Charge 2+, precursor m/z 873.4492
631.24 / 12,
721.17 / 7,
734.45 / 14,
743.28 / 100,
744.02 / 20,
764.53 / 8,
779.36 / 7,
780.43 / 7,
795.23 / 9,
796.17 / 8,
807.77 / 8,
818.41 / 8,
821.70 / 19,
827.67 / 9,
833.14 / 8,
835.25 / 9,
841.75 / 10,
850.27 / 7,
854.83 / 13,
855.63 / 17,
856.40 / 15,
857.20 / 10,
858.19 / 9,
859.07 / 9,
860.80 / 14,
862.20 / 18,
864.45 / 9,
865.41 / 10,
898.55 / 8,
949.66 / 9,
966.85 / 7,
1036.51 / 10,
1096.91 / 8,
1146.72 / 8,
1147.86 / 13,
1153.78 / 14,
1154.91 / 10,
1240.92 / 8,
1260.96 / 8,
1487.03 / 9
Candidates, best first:
#1 FNPFSGFQSPTYILK	firm, 99%
Explained intensity: 43%
Cleavages seen: 8 of 14
Residues whose order the peaks leave open: F1-N2, P3-F4, P10-I13, L14-K15
Fragment matches: 734.45 -> y6 | 821.70 -> y7 | 949.66 -> y8 | 1096.91 -> y9 | 1153.78 -> y10 | 1240.92 -> y11 | 743.28 -> y13++ | 1487.03 -> b13 | 779.36 -> b7-H2O | 864.45 -> precursor-H2O++ | 865.41 -> precursor-NH3++ | 1154.91 -> y10 isotope

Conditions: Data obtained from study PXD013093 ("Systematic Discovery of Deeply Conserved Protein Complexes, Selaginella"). Origin (species): Selaginella moellendorffii. Proteins were cut into peptides with trypsin. Tandem mass spectra were obtained on Orbitrap Fusion Lumos. Low-resolution MS/MS; allow 0.5 m/z on fragment masses.